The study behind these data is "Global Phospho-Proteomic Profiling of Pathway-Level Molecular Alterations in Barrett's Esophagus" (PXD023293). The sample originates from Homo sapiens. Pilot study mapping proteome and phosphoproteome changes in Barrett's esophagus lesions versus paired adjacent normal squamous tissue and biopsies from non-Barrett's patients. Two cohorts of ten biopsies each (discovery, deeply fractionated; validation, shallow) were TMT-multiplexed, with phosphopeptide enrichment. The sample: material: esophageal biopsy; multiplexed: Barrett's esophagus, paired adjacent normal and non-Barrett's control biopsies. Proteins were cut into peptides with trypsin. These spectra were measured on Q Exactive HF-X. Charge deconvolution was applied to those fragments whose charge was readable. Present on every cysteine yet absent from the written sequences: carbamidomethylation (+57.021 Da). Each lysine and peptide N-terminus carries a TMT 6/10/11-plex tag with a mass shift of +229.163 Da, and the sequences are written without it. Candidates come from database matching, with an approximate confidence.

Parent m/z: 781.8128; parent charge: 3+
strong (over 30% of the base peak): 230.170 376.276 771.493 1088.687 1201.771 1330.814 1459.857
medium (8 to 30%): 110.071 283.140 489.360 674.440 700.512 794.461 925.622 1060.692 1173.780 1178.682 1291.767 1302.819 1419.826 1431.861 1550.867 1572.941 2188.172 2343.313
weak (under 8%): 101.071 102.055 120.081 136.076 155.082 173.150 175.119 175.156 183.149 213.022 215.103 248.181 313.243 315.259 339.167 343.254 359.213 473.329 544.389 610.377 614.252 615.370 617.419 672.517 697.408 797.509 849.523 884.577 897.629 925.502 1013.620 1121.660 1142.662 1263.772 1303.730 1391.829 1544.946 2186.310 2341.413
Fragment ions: imm. Q at 101.071, imm. E at 102.055, imm. Y at 136.076, internal PG at 155.082, cleaved tag at 230.170, internal PGQ at 283.140, a1 at 315.259, b1 at 343.254, y1 at 376.276, y2 at 489.360, y3 at 617.419, a2 at 672.517, y4 at 674.440, b2 at 700.512, y5 at 771.493, y6 at 884.577, a4 at 897.629, b4 at 925.622, y7 at 1013.620, a5 at 1060.692, b5 at 1088.687, y8 at 1142.662, a6 at 1173.780, b6 at 1201.771, a7 at 1302.819, b7 at 1330.814, a8 at 1431.861, b8 at 1459.857, a9 at 1544.946, b9 at 1572.941
Leading candidate: LKPQYLEELPGQLK
Confidence in the match: 99%
Formula: C101[13C]12H186N21[15N]3O28
Theoretical neutral mass: 2342.4182 Da
Precursor mass error: -0.7 ppm
Intensity explained: 74%
Backbone bonds with an ion: 12 of 13
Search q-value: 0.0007
Species: Homo sapiens
Precursor neutral mass: 2342.417 Da